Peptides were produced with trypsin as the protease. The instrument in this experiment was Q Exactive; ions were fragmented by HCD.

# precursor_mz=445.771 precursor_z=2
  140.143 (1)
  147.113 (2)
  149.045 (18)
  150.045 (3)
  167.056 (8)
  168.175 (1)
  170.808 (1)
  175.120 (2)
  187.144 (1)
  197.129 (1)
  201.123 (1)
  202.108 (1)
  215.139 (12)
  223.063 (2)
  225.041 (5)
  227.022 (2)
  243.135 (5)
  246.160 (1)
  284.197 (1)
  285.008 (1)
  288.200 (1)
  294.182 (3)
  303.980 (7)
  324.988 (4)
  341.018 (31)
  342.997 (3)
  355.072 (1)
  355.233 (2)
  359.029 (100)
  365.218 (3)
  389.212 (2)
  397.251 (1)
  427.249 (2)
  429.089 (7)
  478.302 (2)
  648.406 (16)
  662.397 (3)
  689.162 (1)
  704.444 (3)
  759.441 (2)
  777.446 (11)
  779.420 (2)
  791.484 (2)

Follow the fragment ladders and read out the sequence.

The precursor at m/z 445.771, charge 2+, has a neutral mass of 889.527 Da.

For the y series, read from the C-terminus and start from water plus a proton (19.018):
y1 147.113: +128.095 = K
y2 294.182: +147.069 = F
y3 365.218: +71.036 = A
y4 478.302: +113.084 = L/I
y6 648.406: +170.104 = a gap, perhaps A + V, or G + L/I
y7 777.446: +129.040 = E
Remaining mass between the last y ion and MH+: 113.09 = L/I

Sequence with mass gaps: LE<gap 170.104>LAFK. Read L as L or I.

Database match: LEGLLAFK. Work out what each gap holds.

GL accounts for the 170.104 gap (calc. 170.106).
Calculated mass 889.527 Da; observed 889.527 Da.

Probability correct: 0.99
Peak annotations:
y(1)	147.113
y(2)	294.182
y(3)	365.218
y(4)	478.302
y(6)	648.406
y(7)	777.446
b(2)	243.135
y(7)-H2O	759.441
a(2)	215.139